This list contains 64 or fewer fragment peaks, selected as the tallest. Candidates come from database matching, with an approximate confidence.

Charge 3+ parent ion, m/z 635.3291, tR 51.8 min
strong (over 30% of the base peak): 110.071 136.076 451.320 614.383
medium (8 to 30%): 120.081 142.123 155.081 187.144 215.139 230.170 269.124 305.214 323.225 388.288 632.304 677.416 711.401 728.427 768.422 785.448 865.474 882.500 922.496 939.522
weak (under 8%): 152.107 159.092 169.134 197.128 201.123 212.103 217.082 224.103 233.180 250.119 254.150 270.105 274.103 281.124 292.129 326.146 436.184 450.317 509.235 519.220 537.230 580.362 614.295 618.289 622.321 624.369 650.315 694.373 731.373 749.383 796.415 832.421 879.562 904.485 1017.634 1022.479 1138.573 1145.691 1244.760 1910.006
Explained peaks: 120.081 [imm. F], 136.076 [imm. Y], 155.081 [int. GP], 187.144 [a_2], 197.128 [b_2-H2O], 201.123 [int. VT], 212.103 [int. GPG], 215.139 [b_2], 217.082 [int. TD], 254.150 [b_3-H2O], 269.124 [int. PGN], 274.103 [int. TDG], 292.129 [int. SGF], 305.214 [whole tag], 326.146 [int. GPGN], 451.320 [y_1], 614.383 [y_2], 622.321 [a_7], 632.304 [b_7-H2O], 650.315 [b_7], 711.401 [y_3-NH3], 728.427 [y_3], 731.373 [b_8-H2O], 749.383 [b_8], 768.422 [y_4-NH3], 785.448 [y_4], 832.421 [b_9-H2O], 865.474 [y_5-NH3], 882.500 [y_5], 922.496 [y_6-NH3], 939.522 [y_6], 1022.479 [b_11], 1138.573 [y_8-NH3]
Suggested sequence: LTGSSGFVTDGPGNYK[+304.2071]
Match probability: 0.99
Chemical formula: C78[13C]7H131N19[15N]2O28 | Calculated mass: 1902.9648 Da | Precursor error: +0.4 ppm | Backbone bonds with an ion: 9 of 15 | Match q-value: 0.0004 | Source protein: Attractin (Atrn, Q99J86) | Protein positions: 141-156 | Measured neutral mass: 1902.965 Da | Order not fixed by the main ion series: L1-T2, G3-F7, T9-D10

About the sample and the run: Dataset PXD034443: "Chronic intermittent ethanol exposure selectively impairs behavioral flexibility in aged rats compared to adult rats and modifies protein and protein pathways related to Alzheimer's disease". Species: Rattus norvegicus. Recorded for this sample: material: hippocampus; time: young adult (8 weeks old at start); tmt mix: ethanol gavage and water gavage rats; fraction: 21. The proteins had been digested by trypsin. The peptides were measured on Q Exactive HF.